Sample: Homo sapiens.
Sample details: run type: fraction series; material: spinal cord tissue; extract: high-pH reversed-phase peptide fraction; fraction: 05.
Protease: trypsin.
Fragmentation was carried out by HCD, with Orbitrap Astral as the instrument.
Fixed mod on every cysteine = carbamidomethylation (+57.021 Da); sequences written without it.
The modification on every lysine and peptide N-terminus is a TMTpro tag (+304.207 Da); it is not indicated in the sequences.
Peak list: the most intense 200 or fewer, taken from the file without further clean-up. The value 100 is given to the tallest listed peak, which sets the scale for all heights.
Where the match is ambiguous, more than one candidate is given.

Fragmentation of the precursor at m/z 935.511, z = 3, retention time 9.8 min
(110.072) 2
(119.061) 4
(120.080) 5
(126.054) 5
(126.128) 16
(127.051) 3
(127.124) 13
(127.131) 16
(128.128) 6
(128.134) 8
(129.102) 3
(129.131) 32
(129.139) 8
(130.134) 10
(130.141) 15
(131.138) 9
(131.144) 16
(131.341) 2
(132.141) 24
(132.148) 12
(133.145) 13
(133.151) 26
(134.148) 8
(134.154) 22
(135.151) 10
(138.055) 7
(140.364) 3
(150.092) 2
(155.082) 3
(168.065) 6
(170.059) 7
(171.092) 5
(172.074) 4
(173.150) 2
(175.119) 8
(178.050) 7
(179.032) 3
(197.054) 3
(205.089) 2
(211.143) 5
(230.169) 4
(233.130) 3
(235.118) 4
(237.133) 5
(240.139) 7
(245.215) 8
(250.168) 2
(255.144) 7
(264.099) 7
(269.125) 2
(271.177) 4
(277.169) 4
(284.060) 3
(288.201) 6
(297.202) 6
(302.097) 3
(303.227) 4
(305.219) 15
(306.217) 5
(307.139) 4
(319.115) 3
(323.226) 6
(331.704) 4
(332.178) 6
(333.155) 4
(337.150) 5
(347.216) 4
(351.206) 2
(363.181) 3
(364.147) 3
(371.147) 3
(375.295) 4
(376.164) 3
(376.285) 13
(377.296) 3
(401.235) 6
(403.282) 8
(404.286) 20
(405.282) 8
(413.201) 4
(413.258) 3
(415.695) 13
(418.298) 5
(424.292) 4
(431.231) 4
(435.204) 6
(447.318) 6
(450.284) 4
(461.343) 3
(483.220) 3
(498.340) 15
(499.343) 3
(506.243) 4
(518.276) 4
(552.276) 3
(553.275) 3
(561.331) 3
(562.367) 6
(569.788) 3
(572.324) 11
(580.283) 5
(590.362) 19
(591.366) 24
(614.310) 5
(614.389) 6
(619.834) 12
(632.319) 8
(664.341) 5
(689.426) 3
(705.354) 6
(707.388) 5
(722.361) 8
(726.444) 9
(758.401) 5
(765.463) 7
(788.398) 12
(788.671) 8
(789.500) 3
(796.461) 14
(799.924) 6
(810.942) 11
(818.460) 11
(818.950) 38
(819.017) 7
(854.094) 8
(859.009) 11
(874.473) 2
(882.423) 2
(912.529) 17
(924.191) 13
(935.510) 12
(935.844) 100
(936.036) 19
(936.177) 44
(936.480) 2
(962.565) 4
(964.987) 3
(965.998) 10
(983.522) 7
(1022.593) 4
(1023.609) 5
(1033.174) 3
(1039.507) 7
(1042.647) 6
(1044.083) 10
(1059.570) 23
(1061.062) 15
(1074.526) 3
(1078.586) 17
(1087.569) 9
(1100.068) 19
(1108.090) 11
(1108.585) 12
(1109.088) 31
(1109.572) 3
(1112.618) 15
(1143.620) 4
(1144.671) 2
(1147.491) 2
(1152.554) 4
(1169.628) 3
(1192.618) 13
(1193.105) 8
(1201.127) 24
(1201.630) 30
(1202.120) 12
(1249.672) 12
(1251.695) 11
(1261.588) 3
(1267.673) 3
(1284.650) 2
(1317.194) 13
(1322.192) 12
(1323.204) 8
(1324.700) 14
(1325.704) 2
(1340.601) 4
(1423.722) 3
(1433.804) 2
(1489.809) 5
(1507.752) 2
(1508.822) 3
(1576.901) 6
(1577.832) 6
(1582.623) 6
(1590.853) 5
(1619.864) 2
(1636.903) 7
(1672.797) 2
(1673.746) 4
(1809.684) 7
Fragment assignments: y1 +R (175.119); y2 +L (288.201); y4 +PL (498.340); y6 +VE (726.444); y9 +PAQ (1022.593); y14²⁺ (818.460); y19²⁺ (1059.570); y20²⁺ +P (1108.090); y21²⁺ +W (1201.127); b1 +V (404.286); b2 +W (590.362); b6 (912.529); b8 +QE (1169.628); y2-NH3 (271.177); y15-NH3²⁺ (874.473); y21-NH3²⁺ (1192.618); b9-NH3 (1249.672); a1 (376.285); a2 (562.367); precursor³⁺ (935.510); PGAQE internal (483.220); PCTVR internal (614.310); tag reporter (126.128); tag reporter (127.124); tag reporter (127.131); tag reporter (128.128); tag reporter (128.134); tag reporter (129.131); tag reporter (129.139); tag reporter (130.134); tag reporter (130.141); tag reporter (131.138); tag reporter (131.144); tag reporter (132.141); tag reporter (132.148); tag reporter (133.145); tag reporter (133.151); tag reporter (134.148); tag reporter (134.154); tag reporter (135.151); y4 iso1 (499.343); y20²⁺ iso1 (1108.585); y20²⁺ iso2 (1109.088); y21²⁺ iso1 (1201.630)
Suggested sequence: VWPPGAQEPCTVRPAQVEPLLR [90%]
Formula: C120[13C]7H203N33[15N]2O34S
Calculated mass: 2803.5128 Da
Explained intensity: 36%
Backbone bonds with an ion: 10 of 21
Taxon: Homo sapiens
Order not fixed by the main ion series: P4-A6, Q7-E8, P9-R13, P14-Q16, V17-E18, P19-L20